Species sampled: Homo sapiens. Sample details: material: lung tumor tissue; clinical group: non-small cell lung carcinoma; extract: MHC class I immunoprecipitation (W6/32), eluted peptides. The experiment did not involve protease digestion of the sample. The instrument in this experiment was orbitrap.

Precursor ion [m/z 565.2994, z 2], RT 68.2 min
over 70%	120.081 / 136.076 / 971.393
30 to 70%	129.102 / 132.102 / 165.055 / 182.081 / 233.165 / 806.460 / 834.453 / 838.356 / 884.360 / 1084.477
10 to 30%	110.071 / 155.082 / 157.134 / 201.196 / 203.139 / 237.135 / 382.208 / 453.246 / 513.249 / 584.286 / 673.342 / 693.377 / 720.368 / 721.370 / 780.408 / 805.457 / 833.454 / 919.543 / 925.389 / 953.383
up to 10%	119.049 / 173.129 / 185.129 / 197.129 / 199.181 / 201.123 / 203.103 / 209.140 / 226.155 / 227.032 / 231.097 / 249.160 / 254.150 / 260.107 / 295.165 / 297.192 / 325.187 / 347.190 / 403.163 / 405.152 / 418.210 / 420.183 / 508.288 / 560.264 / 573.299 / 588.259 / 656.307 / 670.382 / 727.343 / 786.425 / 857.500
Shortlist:
1. APGVQMITEAL, probability 90%
Modified residues: none; Elemental formula: C49H84N12O16S; Theoretical neutral mass: 1128.5849 Da; Error: -0.6 ppm; Cleavages seen: 5 of 10; Taxon: Homo sapiens; Neutral mass: 1128.584 Da
Assigned peaks: 132.102 [y1+], 203.139 [y2+], 325.187 [b4+], 453.246 [b5+], 584.286 [b6+], 185.129 [y2-H2O+], 780.408 [b8-H2O+], 297.192 [a4+]